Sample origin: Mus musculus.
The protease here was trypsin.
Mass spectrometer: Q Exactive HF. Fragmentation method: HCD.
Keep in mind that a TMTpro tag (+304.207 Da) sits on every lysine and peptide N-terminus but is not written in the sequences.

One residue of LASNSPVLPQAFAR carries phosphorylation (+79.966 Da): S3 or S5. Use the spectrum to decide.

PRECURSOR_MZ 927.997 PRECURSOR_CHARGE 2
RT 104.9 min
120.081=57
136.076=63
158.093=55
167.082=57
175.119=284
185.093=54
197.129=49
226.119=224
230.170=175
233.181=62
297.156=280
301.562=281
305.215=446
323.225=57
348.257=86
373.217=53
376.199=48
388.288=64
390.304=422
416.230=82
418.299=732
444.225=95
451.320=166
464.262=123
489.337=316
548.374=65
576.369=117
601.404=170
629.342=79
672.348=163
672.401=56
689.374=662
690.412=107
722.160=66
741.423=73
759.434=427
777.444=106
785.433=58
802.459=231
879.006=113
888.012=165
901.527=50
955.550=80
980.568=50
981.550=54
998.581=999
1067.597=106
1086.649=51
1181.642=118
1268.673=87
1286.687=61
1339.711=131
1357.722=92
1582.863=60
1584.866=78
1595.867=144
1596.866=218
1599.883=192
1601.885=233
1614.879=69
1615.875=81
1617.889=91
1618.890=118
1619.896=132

The fragment evidence, b3 at 576.369 and b4 at 690.412, agrees with S5 but not with S3. The peptide is LASNS[Phospho]PVLPQAFAR, with the modification on S5.

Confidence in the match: confident
Assigned peaks:
175.119  y1 +R
464.262  y4 +AFA
689.374  y6 +PQ
802.459  y7 +L
901.527  y8 +V
998.581  y9 +P
418.299  b1 +L
489.337  b2 +A
576.369  b3 +S
690.412  b4 +N
158.093  y1-NH3
376.199  y3-NH3
672.348  y6-NH3
785.433  y7-NH3
981.550  y9-NH3
1067.597  y10-H3PO4
1181.642  y11-H3PO4
1268.673  y12-H3PO4
1339.711  y13-H3PO4
672.401  b4-H2O
759.434  b5-H3PO4
955.550  b7-H3PO4
390.304  a1
548.374  a3
879.006  precursor-H3PO4++
197.129  internal-PV
226.119  internal-PQ
297.156  internal-PQA
444.225  internal-PQAF
120.081  Imm-F
305.215  tag ion